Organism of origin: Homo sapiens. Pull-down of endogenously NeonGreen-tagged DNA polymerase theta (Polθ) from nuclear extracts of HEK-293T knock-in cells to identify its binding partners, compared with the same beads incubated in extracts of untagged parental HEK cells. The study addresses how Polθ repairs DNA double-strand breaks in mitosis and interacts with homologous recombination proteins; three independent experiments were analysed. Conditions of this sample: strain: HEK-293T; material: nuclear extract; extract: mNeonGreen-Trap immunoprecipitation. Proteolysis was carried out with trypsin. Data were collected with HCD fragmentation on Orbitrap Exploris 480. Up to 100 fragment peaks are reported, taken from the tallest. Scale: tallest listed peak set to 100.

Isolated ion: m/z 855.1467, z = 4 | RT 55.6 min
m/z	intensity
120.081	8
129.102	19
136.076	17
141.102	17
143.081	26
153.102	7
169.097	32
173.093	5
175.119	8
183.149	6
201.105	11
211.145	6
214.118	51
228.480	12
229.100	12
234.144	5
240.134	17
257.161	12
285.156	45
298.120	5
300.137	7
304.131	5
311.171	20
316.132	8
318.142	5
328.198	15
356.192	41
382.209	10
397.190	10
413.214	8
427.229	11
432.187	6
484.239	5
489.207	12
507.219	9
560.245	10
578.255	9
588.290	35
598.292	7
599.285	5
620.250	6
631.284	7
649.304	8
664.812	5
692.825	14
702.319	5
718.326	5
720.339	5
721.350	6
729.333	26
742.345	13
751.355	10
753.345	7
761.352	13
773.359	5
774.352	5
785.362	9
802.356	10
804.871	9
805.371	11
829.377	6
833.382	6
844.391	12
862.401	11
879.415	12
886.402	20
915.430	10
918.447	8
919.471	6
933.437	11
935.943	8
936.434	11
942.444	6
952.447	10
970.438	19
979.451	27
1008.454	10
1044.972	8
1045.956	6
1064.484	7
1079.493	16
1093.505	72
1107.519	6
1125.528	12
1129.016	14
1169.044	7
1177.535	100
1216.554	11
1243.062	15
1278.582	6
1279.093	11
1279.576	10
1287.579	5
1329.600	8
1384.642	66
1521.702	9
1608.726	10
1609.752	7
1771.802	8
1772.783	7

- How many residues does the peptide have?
  Residue count: 35.

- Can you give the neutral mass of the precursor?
  Evaluating 4 × (m/z − 1.00728) gives 3416.558 Da.

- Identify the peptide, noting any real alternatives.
  #1 AAAAAAGGGYTAMPAPMSVYSHPAHAEQYPGGMAR, 99%

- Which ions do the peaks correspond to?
  1177.54 y22^2, 1093.51 y20^2, 1384.64 y13, 214.12 b3, 285.16 b4, 356.19 b5, 588.29 y6, 169.10 internal PA, 979.45 y18^2, 143.08 b2, 729.33 y20^3, 886.40 y16^2, 970.44 y18-H2O^2, 136.08 immonium Y, 141.10 internal PA-CO, 1079.49 y10, 1243.06 y23^2, 328.20 a5, 692.83 y13^2, 1129.02 y21^2, 761.35 b10, 229.10 internal MP, 257.16 a4, 879.42 y8, 844.39 b11-H2O, 933.44 b12, 427.23 b6, 1279.09 y24^2 isotope, 1216.55 y11, 201.11 internal MP-CO, 805.37 y15^2 isotope, 862.40 b11, 1008.45 y9, 397.19 internal MPAP, 915.43 b12-H2O, 751.36 y7, 1608.73 y15, 785.36 y22^3, 1521.70 y14, 804.87 y15^2, 316.13 internal PMS, 175.12 y1, 1044.97 y19^2, 1771.80 y16, 935.94 y17^2, 300.14 internal AMP, 1169.04 y22-NH3^2, 1064.48 b13, 598.29 b9, 1278.58 y24^2, 173.09 internal TA, 318.14 internal YPG, 304.13 internal TAM, 1287.58 y12, 298.12 internal PMS-H2O

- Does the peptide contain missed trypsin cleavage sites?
  None.

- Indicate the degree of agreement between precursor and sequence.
  By calculation the m/z is 855.1445, which means an error of +2.6 ppm.